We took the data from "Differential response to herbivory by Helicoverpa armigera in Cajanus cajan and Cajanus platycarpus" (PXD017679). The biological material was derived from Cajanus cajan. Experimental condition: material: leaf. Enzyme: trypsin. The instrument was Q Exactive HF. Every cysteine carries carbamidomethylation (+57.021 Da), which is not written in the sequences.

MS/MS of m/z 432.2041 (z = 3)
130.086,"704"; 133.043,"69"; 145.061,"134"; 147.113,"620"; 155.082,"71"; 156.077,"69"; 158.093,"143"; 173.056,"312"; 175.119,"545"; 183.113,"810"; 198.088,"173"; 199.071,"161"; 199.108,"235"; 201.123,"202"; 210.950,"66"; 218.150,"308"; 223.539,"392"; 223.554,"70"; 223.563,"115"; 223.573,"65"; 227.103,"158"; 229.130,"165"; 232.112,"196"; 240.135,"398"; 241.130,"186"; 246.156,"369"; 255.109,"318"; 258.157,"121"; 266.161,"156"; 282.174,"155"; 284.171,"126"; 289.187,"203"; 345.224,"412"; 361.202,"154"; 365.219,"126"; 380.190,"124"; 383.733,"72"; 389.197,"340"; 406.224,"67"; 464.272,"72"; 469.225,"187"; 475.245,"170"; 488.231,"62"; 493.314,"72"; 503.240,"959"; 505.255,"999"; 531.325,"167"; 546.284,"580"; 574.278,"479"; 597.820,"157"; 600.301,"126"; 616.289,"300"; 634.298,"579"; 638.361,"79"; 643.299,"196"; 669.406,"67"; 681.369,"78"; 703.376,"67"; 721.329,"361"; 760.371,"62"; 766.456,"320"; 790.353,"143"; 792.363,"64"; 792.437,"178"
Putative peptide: RTMNASECVAR
Assignment confidence: 0.99
Modifications: only the fixed ones | Monoisotopic mass: 1293.5918 Da | Bonds covered: 9 of 10 | Protein: 97 kDa heat shock protein (KK1_031484, A0A151RWH6) | Protein positions: 349-359 | Observed mass: 1293.590 Da
Annotation:
130.086,"704" ?; 133.043,"69" immonium C(cam); 145.061,"134" ?; 147.113,"620" ?; 155.082,"71" ?; 156.077,"69" ?; 158.093,"143" y1-NH3; 173.056,"312" ?; 175.119,"545" y1; 183.113,"810" ?; 198.088,"173" ?; 199.071,"161" ?; 199.108,"235" ?; 201.123,"202" ?; 210.950,"66" ?; 218.150,"308" ?; 223.539,"392" ?; 223.554,"70" ?; 223.563,"115" ?; 223.573,"65" ?; 227.103,"158" ?; 229.130,"165" y2-NH3; 232.112,"196" ?; 240.135,"398" ?; 241.130,"186" b2-NH3; 246.156,"369" y2; 255.109,"318" ?; 258.157,"121" b2; 266.161,"156" ?; 282.174,"155" ?; 284.171,"126" ?; 289.187,"203" ?; 345.224,"412" y3; 361.202,"154" a3; 365.219,"126" ?; 380.190,"124" ?; 383.733,"72" ?; 389.197,"340" b3; 406.224,"67" ?; 464.272,"72" ?; 469.225,"187" ?; 475.245,"170" a4; 488.231,"62" y4-NH3; 493.314,"72" ?; 503.240,"959" b4; 505.255,"999" y4; 531.325,"167" ?; 546.284,"580" a5; 574.278,"479" b5; 597.820,"157" ?; 600.301,"126" ?; 616.289,"300" y5-H2O; 634.298,"579" y5; 638.361,"79" ?; 643.299,"196" b6-H2O; 669.406,"67" ?; 681.369,"78" ?; 703.376,"67" ?; 721.329,"361" y6; 760.371,"62" ?; 766.456,"320" ?; 790.353,"143" b7; 792.363,"64" y7; 792.437,"178" ?